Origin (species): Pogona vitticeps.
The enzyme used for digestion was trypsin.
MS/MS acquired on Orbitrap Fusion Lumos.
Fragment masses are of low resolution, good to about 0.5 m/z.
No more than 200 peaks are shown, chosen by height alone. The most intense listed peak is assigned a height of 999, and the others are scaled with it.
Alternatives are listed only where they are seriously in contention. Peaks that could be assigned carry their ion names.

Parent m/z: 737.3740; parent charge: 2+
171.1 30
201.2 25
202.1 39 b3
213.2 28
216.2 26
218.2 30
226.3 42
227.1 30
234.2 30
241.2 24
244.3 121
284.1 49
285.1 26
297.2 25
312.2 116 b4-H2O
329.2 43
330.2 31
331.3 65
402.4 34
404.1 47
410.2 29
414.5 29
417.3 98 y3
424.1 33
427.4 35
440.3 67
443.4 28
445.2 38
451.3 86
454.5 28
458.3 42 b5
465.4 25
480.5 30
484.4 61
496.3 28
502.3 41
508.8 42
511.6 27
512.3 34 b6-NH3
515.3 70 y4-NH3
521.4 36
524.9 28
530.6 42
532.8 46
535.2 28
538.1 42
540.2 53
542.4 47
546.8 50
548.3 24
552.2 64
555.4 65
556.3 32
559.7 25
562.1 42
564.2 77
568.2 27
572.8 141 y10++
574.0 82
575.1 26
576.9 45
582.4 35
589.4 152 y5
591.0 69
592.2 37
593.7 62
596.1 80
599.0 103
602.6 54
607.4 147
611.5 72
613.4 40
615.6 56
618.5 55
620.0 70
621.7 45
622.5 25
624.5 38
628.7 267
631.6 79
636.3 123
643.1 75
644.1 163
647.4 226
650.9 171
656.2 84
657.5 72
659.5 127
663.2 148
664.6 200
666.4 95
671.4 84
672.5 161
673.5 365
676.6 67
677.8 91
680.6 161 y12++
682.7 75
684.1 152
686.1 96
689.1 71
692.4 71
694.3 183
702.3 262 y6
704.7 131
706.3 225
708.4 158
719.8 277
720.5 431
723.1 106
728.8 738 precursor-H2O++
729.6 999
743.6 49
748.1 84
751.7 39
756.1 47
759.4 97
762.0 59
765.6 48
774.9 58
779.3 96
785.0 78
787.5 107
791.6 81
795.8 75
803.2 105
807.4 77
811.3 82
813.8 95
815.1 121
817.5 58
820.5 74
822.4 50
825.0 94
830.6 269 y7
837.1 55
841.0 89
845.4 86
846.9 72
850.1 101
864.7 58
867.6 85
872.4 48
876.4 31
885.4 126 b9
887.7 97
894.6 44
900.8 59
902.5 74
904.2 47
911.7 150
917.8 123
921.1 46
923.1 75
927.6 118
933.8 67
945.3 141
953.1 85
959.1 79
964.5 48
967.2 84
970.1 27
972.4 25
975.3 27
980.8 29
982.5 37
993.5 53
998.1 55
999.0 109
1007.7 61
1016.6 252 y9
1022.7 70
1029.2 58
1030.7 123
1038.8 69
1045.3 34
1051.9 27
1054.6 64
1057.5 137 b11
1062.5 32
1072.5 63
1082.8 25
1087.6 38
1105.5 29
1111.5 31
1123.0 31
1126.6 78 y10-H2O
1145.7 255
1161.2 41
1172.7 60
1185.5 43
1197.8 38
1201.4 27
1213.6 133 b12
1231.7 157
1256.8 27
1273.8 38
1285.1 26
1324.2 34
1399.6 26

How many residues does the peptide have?
Number of residues: 14.

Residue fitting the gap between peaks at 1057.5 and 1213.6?
The two peaks differ by 156.1; this matches arginine (R), residue mass 156.1.

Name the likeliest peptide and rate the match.
GGSQQADKLGDRNK, 99%

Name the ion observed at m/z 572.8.
Peak m/z 572.8 -> y10++: the last 10 residues (QADKLGDRNK), charge 2+.

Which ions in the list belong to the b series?
b3, b5, b9, b11 and b12.

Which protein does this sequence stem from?
Diacylglycerol kinase (DGKB, A0A6J0SQL9), residues 398 to 411.